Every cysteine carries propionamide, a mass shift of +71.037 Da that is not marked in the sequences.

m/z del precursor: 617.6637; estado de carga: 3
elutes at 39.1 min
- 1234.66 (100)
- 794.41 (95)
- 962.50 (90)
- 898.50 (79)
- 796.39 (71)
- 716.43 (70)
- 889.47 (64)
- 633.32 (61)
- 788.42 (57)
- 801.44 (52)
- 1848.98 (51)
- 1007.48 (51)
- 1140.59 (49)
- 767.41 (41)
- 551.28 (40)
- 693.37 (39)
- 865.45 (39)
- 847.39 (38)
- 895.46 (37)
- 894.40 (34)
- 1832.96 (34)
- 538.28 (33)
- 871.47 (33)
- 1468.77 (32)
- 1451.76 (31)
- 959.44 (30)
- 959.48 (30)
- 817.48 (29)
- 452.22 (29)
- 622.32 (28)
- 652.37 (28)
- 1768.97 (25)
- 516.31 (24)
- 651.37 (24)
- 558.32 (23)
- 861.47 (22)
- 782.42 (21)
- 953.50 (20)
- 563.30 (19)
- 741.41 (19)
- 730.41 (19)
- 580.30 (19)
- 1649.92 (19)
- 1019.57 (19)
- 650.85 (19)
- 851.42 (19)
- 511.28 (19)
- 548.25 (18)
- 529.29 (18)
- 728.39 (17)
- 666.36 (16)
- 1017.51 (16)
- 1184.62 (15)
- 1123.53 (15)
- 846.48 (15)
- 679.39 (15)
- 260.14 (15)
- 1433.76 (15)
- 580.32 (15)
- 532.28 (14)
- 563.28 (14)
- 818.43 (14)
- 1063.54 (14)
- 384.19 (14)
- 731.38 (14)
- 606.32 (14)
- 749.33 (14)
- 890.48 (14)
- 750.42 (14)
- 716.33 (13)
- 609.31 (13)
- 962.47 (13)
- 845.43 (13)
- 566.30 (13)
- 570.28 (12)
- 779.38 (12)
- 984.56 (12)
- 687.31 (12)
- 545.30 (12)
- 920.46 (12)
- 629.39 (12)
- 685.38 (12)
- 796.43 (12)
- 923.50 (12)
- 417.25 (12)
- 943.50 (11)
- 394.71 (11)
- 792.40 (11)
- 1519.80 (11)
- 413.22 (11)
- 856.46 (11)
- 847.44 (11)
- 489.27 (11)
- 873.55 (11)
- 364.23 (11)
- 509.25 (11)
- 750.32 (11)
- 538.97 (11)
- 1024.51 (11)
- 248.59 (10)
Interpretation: CIIHLHTPATAAVSAM[Oxidation]K (prob. 0.99)
Mods: oxidation on M16
Molecular formula: C80H135N23O23S2
Calculated monoisotopic mass: 1849.9543 Da
Mass error: +8.1 ppm
Matched intensity: 40%
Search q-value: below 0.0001
Source protein: Beta-adducin (ADD2, P35612)
Location: 224-240
Precursor neutral mass: 1849.969 Da
Stretches of unproven order: C1-I2, I3-H4, S14-K17
Fragment matches:
  260.14 a2
  364.23 internal IIH
  394.71 b6++
  452.22 y4
  529.29 b9++
  532.28 y11++
  538.28 b4
  551.28 y5
  558.32 y6-CH4SO
  606.32 b11-H2O++
  622.32 y6
  650.85 b12++
  651.37 b5
  693.37 y7
  730.41 y8-CH4SO
  750.42 y15-CH4SO++
  782.42 y15++
  788.42 b6
  794.41 y8
  801.44 y9-CH4SO
  847.44 y9-H2O
  861.47 a7
  865.45 y9
  871.47 b7-H2O
  889.47 b7
  898.50 y10-CH4SO
  962.50 y10
  1063.54 y11
  1140.59 b10-H2O
  1468.77 b14-H2O

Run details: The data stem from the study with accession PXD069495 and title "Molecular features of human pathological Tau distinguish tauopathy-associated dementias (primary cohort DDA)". Material from Homo sapiens was analysed. Digestion was done with trypsin. Measurements were performed with timsTOF Pro as the instrument.